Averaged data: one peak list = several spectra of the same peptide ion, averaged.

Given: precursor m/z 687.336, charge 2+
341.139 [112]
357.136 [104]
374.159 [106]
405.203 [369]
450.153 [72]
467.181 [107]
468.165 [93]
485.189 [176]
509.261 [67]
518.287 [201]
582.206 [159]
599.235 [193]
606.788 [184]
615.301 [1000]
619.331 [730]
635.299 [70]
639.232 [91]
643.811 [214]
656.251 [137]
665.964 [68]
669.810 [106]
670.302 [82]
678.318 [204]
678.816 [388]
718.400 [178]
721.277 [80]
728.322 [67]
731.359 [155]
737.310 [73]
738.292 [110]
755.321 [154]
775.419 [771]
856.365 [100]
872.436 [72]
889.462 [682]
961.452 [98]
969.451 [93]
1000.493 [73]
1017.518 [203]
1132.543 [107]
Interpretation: SGPDQNGVTITER (prob. 0.99)
Bond coverage: 10 of 12
Peak assignments:
y_3+	405.20
y_4+	518.29
y_5+	619.33
y_6+	718.40
y_7+	775.42
y_8+	889.46
y_9+	1017.52
y_9++	509.26
y_10+	1132.54
y_11++	615.30
y_12++	643.81
b_4+	357.14
b_5+	485.19
b_6+	599.24
b_7+	656.25
b_8+	755.32
b_9+	856.37
b_10+	969.45
y_8-NH3+	872.44
y_9-NH3+	1000.49
y_11-NH3++	606.79
y_12-NH3++	635.30
b_5-H2O+	467.18
b_5-NH3+	468.17
b_6-NH3+	582.21
b_7-NH3+	639.23
b_8-H2O+	737.31
b_8-NH3+	738.29
p-H2O++	678.32
p-NH3++	678.82
internal PDQ	341.14

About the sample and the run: Sample: Zea mays. Fragmented by CID.